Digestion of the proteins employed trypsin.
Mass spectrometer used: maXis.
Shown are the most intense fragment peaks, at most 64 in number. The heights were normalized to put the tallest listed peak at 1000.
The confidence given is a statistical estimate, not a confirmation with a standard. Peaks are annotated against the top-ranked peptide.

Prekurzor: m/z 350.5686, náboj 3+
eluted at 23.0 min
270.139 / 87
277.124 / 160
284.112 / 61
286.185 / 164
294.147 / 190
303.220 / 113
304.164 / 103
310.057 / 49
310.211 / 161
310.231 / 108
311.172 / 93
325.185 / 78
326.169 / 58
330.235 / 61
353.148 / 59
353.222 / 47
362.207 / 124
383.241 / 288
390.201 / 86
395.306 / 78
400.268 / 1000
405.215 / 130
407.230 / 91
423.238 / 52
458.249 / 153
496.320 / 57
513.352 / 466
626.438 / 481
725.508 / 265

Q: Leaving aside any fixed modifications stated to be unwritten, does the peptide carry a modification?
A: None.

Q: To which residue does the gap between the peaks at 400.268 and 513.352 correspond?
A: Subtraction gives 113.084, which matches the residue mass of leucine or isoleucine (L/I) (113.084).

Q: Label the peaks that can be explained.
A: {"y2": 303.220, "y3": 400.268, "y4": 513.352, "y5": 626.438, "y6": 725.508, "b3": 325.185, "y2-NH3": 286.185, "y3-NH3": 383.241, "y4-NH3": 496.320, "b4-NH3": 407.230, "internal-NPV": 311.172}

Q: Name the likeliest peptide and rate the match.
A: INPVLLPKR
Certainty: 99%